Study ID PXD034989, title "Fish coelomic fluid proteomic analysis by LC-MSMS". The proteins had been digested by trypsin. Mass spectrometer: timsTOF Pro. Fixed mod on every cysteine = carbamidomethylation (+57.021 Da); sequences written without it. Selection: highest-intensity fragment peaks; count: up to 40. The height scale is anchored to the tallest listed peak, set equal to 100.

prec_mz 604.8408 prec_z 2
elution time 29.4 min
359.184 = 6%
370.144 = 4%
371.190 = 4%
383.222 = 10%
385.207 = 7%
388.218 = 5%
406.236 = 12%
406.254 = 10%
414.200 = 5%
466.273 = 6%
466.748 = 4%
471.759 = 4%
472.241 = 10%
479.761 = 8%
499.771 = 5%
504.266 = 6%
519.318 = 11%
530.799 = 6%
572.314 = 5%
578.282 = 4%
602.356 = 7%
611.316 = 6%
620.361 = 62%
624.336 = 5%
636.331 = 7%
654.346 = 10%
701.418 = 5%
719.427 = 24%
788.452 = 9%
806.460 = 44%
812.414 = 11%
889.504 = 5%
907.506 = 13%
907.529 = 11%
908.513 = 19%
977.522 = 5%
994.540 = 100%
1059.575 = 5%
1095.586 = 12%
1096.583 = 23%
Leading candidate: LTSTSVTLTSAK, 0.99
Elemental formula: C51H93N13O20 | Error: +0.9 ppm | Bonds covered: 7 of 11 | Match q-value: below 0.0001 | Source protein: Complement C3-like (LOC116042833, A0A8C9X3F2) | Residues whose order the peaks leave open: L8-K12
Peak identities:
mz,ion
385.207,b4-H2O
388.218,y4-H2O
472.241,b5-H2O
519.318,y5
602.356,y6-H2O
620.361,y6
701.418,y7-H2O
719.427,y7
788.452,y8-H2O
806.460,y8
889.504,y9-H2O
907.506,y9
977.522,y10-NH3
994.540,y10
1095.586,y11